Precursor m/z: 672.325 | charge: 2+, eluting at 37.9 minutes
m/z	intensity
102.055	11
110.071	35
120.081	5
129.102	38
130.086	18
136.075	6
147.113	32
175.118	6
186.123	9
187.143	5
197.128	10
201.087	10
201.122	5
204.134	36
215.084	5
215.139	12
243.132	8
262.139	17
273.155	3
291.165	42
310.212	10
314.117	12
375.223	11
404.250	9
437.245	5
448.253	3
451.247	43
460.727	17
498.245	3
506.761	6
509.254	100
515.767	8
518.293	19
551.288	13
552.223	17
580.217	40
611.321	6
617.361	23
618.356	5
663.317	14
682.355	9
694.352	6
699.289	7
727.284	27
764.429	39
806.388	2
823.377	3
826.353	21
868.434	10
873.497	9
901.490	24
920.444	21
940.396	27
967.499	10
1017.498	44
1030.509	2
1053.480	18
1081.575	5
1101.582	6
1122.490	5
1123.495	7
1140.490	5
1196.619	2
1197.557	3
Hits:
#1 C[Pyro-carbamidomethyl]VAEHFVNLSGK | 75%
Explained peaks: 102.06 is E immonium; 110.07 is H immonium; 120.08 is F immonium; 129.10 is y1-H2O; 130.09 is y1-NH3; 147.11 is y1; 186.12 is y2-H2O; 201.09 is int(AE); 201.12 is int(LS); 204.13 is y2; 215.08 is a2; 273.16 is y3-H2O; 291.17 is y3; 314.12 is b3; 404.25 is y4; 451.25 is y8++; 498.25 is int(HFVN); 506.76 is y9-H2O++; 515.77 is y9++; 518.29 is y5; 551.29 is y10++; 552.22 is a5; 580.22 is b5; 617.36 is y6; 663.32 is p-H2O++; 699.29 is a6; 727.28 is b6; 764.43 is y7; 826.35 is b7; 901.49 is y8; 940.40 is b8; 1053.48 is b9; 1123.50 is b10-NH3

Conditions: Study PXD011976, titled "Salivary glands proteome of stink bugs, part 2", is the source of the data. The sample comes from Nezara viridula. The sample: material: salivary glands; sex and stage: mature female; extract: soluble protein extract, trypsin digest. The enzyme used for digestion was trypsin. Spectra were acquired on Q Exactive Plus.